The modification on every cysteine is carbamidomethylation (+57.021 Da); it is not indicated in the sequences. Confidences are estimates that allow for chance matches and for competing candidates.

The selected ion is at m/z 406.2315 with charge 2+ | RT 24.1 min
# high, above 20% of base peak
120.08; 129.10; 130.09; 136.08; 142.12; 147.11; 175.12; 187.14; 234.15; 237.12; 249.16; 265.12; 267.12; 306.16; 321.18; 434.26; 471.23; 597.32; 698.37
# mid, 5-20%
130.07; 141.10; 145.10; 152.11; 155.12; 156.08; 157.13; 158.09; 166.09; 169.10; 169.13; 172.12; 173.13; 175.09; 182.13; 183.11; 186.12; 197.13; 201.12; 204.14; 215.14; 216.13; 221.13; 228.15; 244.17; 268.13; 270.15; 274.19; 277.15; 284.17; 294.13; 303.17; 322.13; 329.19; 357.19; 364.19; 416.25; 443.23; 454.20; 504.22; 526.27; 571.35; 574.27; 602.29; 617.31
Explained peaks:
129.10	y1-H2O
130.09	y1-NH3
136.08	immonium Y
147.11	y1
187.14	a2
197.13	b2-H2O
215.14	b2
216.13	y2-H2O
234.15	y2
303.17	y3-H2O
321.18	y3
364.19	internal YIS
416.25	y4-H2O
434.26	y4
597.32	y5
698.37	y6
Match: ITYISSK, probability 99%
Modifications: none
Monoisotopic mass: 810.4487 Da
Precursor error: -0.3 ppm
Backbone bonds with an ion: 6 of 6
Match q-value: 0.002

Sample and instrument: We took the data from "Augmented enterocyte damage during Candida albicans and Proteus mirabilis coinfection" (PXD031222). Species listed for the study: Candida albicans and Proteus mirabilis HI4320. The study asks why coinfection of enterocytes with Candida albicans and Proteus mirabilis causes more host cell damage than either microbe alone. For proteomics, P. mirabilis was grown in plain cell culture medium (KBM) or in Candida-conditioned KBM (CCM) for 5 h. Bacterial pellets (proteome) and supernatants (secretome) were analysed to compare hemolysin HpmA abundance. Conditions of this sample: strain: HI4320; medium: KBM cell culture medium; treatment: none (unconditioned medium); time: 5 h. The sample was digested using trypsin. The instrument used was Q Exactive HF.